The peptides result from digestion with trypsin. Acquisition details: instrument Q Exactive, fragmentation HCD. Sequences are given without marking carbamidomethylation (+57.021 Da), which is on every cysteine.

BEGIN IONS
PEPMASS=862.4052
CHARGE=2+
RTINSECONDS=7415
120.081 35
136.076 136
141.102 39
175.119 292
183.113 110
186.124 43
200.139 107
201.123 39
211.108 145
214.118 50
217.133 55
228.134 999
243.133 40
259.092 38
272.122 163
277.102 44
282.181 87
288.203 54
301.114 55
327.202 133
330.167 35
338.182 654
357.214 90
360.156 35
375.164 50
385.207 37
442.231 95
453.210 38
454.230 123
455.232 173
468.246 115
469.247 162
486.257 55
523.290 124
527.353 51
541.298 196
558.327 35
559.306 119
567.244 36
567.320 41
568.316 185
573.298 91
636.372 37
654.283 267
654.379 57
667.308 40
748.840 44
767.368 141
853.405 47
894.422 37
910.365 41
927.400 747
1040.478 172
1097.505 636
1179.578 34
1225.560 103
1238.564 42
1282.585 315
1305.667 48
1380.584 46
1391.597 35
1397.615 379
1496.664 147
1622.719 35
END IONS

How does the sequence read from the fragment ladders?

From precursor m/z 862.4052 and charge 2+, the neutral mass comes to 1722.796 Da.

Reading the y ions from the C-terminus, with water plus a proton (19.018) as the start:
y1 175.119: +156.101 = R
y2 338.182: +163.063 = Y
y3 453.210: +115.028 = D
y4 567.244: +114.034 = N
y5 654.283: +87.039 = S
y6 767.368: +113.085 = L/I
y7 927.400: +160.032 = C(+57.02)
y8 1040.478: +113.078 = L/I
y9 1097.505: +57.027 = G
y10 1225.560: +128.055 = Q
y11 1282.585: +57.025 = G
y12 1397.615: +115.030 = tentatively D
y13 1496.664: +99.049 = V
How far from the last y ion to MH+? 227.14 = tentatively A + R, or L/I + N, or Q + V, order unknown

From the N-terminus, the b series, with one proton (1.007) as its origin:
b2 228.134: +227.127 = tentatively A + R, or L/I + N, or Q + V, order unknown
b3 327.202: +99.068 = V
b4 442.231: +115.029 = tentatively D

Result: [gap 227.127]V[gap 115.029]GQGLCLSNDYR, incomplete where a mass is shown. Mass does not tell L from I, so L stands for either.

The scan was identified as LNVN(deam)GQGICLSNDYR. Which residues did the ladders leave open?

LN accounts for the 227.127 gap (calc. 227.127).
N(deam) accounts for the 115.029 gap (calc. 115.027).
Peptide mass: 1722.800 Da (calculated).

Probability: 99%
Peak labels:
immonium Y	136.076
y1	175.119
int. LS-18	183.113
int. NV-28	186.124
a2	200.139
int. LS	201.123
b2-17	211.108
int. NV	214.118
b2	228.134
int. VN(deam)G	272.122
int. N(deam)GQ	301.114
b3	327.202
y2	338.182
b4	442.231
y3	453.210
y4	567.244
y5	654.283
b7-17	667.308
y13^2	748.840
y6	767.368
parent-18^2	853.405
y7-17	910.365
y7	927.400
y8	1040.478
y9	1097.505
y10	1225.560
y11	1282.585
y12-17	1380.584
y12	1397.615
y13	1496.664